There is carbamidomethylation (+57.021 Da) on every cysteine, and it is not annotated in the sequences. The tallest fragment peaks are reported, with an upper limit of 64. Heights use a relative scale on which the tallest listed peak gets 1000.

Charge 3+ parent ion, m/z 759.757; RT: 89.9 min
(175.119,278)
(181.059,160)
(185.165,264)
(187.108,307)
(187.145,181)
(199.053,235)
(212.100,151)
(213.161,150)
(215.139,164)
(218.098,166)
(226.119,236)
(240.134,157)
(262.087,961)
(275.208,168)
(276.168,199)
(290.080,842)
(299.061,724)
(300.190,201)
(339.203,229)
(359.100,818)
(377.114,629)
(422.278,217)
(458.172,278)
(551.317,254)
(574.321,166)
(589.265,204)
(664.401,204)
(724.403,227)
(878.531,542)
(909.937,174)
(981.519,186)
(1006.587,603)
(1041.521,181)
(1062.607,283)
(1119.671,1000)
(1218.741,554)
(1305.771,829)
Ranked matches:
  CESVIVNGLSVIQTLLEFKK (almost certain)
Modifications: only the fixed ones
Calculated monoisotopic mass: 2276.2450 Da
Bonds covered: 12 of 19
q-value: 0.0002
Protein match: Uncharacterized protein (DPMN_013025, A0A9D4N4K7)
Precursor neutral mass: 2276.249 Da
Stretches of unproven order: C1-E2, V4-I5, V6-L9, T14-L15
Annotation:
(175.119,278) [?]
(181.059,160) [?]
(185.165,264) [VI-CO internal]
(187.108,307) [SV internal]
(187.145,181) [TL-CO internal]
(199.053,235) [?]
(212.100,151) [?]
(213.161,150) [VI internal]
(215.139,164) [TL internal]
(218.098,166) [?]
(226.119,236) [?]
(240.134,157) [?]
(262.087,961) [a2]
(275.208,168) [y2]
(276.168,199) [y4 2+]
(290.080,842) [b2]
(299.061,724) [?]
(300.190,201) [SVI internal]
(339.203,229) [?]
(359.100,818) [b3-H2O]
(377.114,629) [b3]
(422.278,217) [y3]
(458.172,278) [b4-H2O]
(551.317,254) [y4]
(574.321,166) [?]
(589.265,204) [b5]
(664.401,204) [y5]
(724.403,227) [?]
(878.531,542) [y7]
(909.937,174) [?]
(981.519,186) [?]
(1006.587,603) [y8]
(1041.521,181) [?]
(1062.607,283) [?]
(1119.671,1000) [y9]
(1218.741,554) [y10]
(1305.771,829) [y11]

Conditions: This one is from Dreissena polymorpha. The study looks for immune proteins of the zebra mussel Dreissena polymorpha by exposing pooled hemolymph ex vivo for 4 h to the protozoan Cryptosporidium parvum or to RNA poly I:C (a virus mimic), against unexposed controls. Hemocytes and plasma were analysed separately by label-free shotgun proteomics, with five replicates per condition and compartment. Protease for the digest: trypsin. The instrument in this experiment was Q Exactive HF.